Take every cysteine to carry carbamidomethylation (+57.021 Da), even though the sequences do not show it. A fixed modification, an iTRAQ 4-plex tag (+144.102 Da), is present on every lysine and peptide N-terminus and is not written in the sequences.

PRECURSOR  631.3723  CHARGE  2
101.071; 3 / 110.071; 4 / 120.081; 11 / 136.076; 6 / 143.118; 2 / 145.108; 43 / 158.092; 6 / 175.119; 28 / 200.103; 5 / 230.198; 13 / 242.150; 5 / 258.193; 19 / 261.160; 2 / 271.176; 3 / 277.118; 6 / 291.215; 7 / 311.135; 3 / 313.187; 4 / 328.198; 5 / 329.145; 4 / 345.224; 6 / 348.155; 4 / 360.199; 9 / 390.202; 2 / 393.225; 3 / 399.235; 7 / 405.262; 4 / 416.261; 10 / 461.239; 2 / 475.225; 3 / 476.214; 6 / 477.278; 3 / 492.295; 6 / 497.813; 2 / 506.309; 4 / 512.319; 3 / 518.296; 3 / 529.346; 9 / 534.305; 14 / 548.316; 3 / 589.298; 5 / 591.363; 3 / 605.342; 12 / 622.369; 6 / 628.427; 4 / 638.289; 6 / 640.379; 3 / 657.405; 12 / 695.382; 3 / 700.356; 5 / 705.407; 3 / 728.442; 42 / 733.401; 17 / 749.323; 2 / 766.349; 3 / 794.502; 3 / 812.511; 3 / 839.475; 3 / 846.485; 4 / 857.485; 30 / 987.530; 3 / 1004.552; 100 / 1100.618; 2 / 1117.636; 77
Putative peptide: IFEAQIAGLR - firm, 99%
Modifications: only the fixed ones | Chemical formula: C55[13C]3H96N15[15N]O15 | Precursor error: -0.9 ppm | Share of listed intensity explained: 72% | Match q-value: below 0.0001 | Source protein: Keratin, type II cytoskeletal 7 (Krt7, Q9DCV7) | Location: 134-143 | Neutral mass: 1260.730 Da
Marked peaks:
- imm. Q, 101.071
- imm. F, 120.081
- whole tag, 145.108
- y1-NH3, 158.092
- y1, 175.119
- internal AQ, 200.103
- a1, 230.198
- internal QI, 242.150
- b1, 258.193
- y2-NH3, 271.176
- internal FE, 277.118
- internal EAQ-H2O, 311.135
- internal AQI, 313.187
- y3-NH3, 328.198
- internal EAQ, 329.145
- y3, 345.224
- internal FEA, 348.155
- y4-NH3, 399.235
- b2, 405.262
- y4, 416.261
- internal FEAQ, 476.214
- a3, 506.309
- y5-NH3, 512.319
- y5, 529.346
- b3, 534.305
- b4, 605.342
- precursor-H2O 2+, 622.369
- y6-NH3, 640.379
- y6, 657.405
- a5, 705.407
- y7, 728.442
- b5, 733.401
- y8-H2O, 839.475
- b6, 846.485
- y8, 857.485
- y9-NH3, 987.530
- y9, 1004.552

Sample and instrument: The origin of the sample is Mus musculus. The digesting enzyme was trypsin. The peptides were measured on Q Exactive.